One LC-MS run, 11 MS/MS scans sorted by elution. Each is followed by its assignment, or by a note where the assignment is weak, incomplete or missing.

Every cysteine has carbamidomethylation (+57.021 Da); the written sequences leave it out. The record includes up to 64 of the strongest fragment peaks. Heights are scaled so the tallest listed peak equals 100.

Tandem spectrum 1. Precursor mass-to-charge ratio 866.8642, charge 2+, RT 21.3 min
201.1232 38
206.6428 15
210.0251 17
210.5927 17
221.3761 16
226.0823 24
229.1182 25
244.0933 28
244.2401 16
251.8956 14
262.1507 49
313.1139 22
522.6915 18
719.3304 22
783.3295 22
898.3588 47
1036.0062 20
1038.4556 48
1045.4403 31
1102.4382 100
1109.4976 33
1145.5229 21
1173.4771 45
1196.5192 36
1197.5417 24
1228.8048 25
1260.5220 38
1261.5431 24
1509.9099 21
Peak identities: 262.1507 y2 +SR, 783.3295 y7, 898.3588 y8 +D, 1045.4403 y9 +F, 1102.4382 y10 +G, 1173.4771 y11 +A, 1260.5220 y12 +S, 229.1182 b2 +DL, 719.3304 y7-CH4SO, 1196.5192 y12-CH4SO, 201.1232 a2, 226.0823 internal NE-H2O, 244.0933 internal NE
Possible identities:
  DLNESAGFDASM[Oxidation]TDSR picked at isotope +1 (0.99)
Theoretical neutral mass: 1730.7054 Da
Explained intensity: 59%
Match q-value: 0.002

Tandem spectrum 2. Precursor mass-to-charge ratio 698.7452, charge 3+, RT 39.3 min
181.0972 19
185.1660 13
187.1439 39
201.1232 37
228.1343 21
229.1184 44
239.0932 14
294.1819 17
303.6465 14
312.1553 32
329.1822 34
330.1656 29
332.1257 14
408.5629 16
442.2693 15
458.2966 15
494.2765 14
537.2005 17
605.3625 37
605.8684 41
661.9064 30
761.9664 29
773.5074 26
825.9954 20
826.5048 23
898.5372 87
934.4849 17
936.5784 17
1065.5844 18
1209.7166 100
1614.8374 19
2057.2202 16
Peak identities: 458.2966 y4, 898.5372 y8, 1209.7166 y11 +PTL, 605.3625 y11++, 661.9064 y12++ +L, 761.9664 y14++ +SL, 825.9954 y15++ +Q, 229.1184 b2 +LD, 330.1656 b3 +T, 312.1553 b3-H2O, 1065.5844 b10-NH3, 201.1232 a2, 329.1822 internal LQS, 442.2693 internal LQSL, 605.8684 y11++ iso1
Possible identities:
  LDTLQSLLPTLPSKQPLTK picked at isotope +1 (0.90)
Theoretical neutral mass: 2092.2144 Da
Explained intensity: 64%
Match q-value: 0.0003

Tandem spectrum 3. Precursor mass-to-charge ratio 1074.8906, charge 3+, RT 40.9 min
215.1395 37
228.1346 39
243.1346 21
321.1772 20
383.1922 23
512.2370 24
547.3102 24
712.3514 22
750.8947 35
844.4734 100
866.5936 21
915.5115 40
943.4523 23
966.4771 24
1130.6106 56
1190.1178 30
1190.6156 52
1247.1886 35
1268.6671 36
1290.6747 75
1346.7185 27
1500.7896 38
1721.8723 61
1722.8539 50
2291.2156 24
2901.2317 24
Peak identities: 547.3102 y5, 844.4734 y8 +PSI, 915.5115 y9 +A, 1130.6106 y12 +GSA, 1500.7896 y16, 750.8947 y16++, 1190.1178 y25++, 1346.7185 y28++ +LSI, 243.1346 b2 +LE, 1721.8723 b17, 512.2370 b5-H2O, 712.3514 b7-H2O, 215.1395 a2, 228.1346 internal VQ, 1190.6156 y25++ iso1
Possible identities:
  LEESALSIAESVQHGGLPATTGSAAPSILETGK picked at isotope +1 (0.90)
Theoretical neutral mass: 3220.6463 Da
Explained intensity: 63%
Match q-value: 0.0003

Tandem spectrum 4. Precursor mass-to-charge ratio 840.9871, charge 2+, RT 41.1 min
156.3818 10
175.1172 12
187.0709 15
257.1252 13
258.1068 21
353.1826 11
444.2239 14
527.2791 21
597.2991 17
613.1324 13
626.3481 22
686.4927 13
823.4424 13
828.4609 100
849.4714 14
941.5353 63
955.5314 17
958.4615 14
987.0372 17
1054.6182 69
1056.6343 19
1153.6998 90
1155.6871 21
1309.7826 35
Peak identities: 175.1172 y1 +R, 828.4609 y7, 941.5353 y8 +I, 1054.6182 y9 +I, 1153.6998 y10 +V, 1309.7826 y12 +GV, 187.0709 b2 +GE, 258.1068 b3 +A, 527.2791 b6 +LGV, 626.3481 b7 +V, 353.1826 b4-H2O
Possible identities:
  GEALGVVIIPLNTVER picked at isotope +1 (0.99)
Theoretical neutral mass: 1678.9618 Da
Explained intensity: 70%
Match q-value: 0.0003

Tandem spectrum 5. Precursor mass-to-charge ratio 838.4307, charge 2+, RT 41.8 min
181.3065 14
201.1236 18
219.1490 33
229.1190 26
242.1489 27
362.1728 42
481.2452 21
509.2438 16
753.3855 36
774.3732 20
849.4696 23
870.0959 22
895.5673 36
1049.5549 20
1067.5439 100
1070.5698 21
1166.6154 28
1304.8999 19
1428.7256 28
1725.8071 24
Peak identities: 753.3855 y6, 1067.5439 y9 +NTV, 1166.6154 y10 +V, 1428.7256 y12 +DF, 362.1728 b3 +VFD, 509.2438 b4 +F, 1049.5549 y9-H2O, 219.1490 a2, 481.2452 a4, 201.1236 internal TV, 242.1489 internal LQ
Possible identities:
  VFDFVNTVSSLQYR picked at isotope +1 (0.90)
Theoretical neutral mass: 1673.8413 Da
Explained intensity: 64%
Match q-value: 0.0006

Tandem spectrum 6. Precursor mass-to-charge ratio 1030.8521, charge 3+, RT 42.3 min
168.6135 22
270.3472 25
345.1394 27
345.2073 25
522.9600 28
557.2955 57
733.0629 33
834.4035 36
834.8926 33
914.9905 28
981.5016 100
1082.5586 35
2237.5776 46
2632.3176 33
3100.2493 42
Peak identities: 557.2955 y5, 981.5016 y9, 1082.5586 y10 +T, 834.4035 b15++, 345.1394 internal TNE
Possible identities:
  ELTDEELASHVVTNEILNTPPVMPESPK picked at isotope +1 (0.60)

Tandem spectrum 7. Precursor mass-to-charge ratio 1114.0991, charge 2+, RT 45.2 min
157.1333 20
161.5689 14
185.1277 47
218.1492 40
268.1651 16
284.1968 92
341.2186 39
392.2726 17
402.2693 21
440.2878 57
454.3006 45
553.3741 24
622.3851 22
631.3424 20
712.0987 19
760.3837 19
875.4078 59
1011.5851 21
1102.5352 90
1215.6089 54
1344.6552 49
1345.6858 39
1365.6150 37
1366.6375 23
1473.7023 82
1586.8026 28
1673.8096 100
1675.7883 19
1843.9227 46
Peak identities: 218.1492 y2 +AK, 402.2693 y4 +AI, 631.3424 y6 +ND, 760.3837 y7 +E, 875.4078 y8 +D, 1102.5352 y10 +NL, 1215.6089 y11 +I, 1344.6552 y12 +E, 1473.7023 y13 +E, 1586.8026 y14 +L, 1673.8096 y15 +S, 1843.9227 y17 +GI, 185.1277 b2 +AL, 284.1968 b3 +V, 440.2878 b5 +VG, 553.3741 b6 +I, 1011.5851 b10, 622.3851 b7-H2O, 157.1333 a2, 341.2186 internal INL
Possible identities:
  ALVVGISLEEINLDENDAIAK picked at isotope +1 (0.99)
Theoretical neutral mass: 2225.1791 Da
Explained intensity: 80%
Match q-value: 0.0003

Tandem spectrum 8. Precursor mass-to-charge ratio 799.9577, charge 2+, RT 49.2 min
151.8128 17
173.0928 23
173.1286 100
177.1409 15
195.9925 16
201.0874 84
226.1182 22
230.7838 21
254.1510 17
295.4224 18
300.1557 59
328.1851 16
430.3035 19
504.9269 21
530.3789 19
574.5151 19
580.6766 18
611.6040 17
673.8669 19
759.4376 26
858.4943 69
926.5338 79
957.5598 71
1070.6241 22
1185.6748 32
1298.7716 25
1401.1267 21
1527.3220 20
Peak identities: 430.3035 y4, 858.4943 y8, 957.5598 y9 +V, 1185.6748 y11 +DI, 201.0874 b2 +AE, 300.1557 b3 +V, 173.0928 a2, 328.1851 internal VLD
Possible identities:
  AEVLDIVVDDVGLLK picked at isotope +1 (0.99)
Theoretical neutral mass: 1596.8974 Da
Explained intensity: 41%
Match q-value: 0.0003

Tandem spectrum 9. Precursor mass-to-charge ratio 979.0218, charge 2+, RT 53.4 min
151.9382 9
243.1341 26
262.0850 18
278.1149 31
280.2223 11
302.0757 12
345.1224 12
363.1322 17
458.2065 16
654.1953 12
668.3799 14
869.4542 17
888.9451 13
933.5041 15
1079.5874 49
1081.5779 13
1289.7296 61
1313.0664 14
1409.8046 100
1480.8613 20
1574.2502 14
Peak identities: 668.3799 y5, 869.4542 y7 +SN, 1079.5874 y9 +PL, 1289.7296 y11 +PL, 243.1341 b2 +IE
Possible identities:
  IEYNFPLPLSNFFQVK picked at isotope +1 (0.90)
Theoretical neutral mass: 1955.0193 Da
Explained intensity: 34%
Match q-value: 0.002

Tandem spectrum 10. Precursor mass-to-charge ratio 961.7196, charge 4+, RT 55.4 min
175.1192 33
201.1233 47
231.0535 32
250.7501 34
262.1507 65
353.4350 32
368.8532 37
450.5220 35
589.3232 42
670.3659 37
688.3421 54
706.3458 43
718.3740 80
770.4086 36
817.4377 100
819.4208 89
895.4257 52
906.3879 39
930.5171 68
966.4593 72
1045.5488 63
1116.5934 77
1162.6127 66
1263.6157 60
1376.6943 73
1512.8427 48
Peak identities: 175.1192 y1 +R, 262.1507 y2 +S, 589.3232 y5 +LVD, 718.3740 y6 +E, 817.4377 y7 +V, 930.5171 y8 +L, 1045.5488 y9 +D, 1116.5934 y10 +A, 201.1233 b2 +SL, 1263.6157 b11, 1376.6943 b12 +I
Possible identities:
  SLEEVPKTEYSIPDASSIQ[Deamidated]AFM[Oxidation]SQAADLVELVDSR picked at isotope +1 (0.35)
  SLEEVPKTEYSIPDASSIQAFM[Oxidation]SQ[Deamidated]AADLVELVDSR picked at isotope +1 (0.30)
  SLEEVPKTEYSIPDASSIQAFM[Oxidation]SQAADLVELVDSR picked at isotope +2 (0.25)
A deamidated peptide is hard to tell from a heavier isotope of the unmodified one.

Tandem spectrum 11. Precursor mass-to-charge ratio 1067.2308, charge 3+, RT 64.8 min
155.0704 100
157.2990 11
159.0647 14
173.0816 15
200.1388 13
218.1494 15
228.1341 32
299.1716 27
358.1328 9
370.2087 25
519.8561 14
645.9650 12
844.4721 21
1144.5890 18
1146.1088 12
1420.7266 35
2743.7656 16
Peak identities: 218.1494 y2 +AK, 844.4721 y8, 1144.5890 y11 +DNA, 1420.7266 y13 +YL, 228.1341 b2 +NI, 299.1716 b3 +A, 370.2087 b4 +A, 200.1388 a2, 358.1328 internal DNAG
Possible identities:
  NIAAPLDPAAFADAVVQIYLDNAGDLELVAK picked at isotope +2 (0.60)

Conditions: The analysed material came from Nicotiana benthamiana. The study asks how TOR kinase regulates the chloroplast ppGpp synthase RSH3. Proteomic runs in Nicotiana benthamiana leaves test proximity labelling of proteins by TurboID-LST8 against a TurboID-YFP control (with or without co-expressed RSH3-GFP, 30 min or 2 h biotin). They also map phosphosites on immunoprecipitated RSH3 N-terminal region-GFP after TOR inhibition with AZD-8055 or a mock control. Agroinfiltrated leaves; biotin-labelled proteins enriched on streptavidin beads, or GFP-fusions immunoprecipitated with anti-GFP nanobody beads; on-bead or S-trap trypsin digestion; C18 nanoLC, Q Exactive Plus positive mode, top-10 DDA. The digest was prepared with trypsin. Fragmentation: HCD.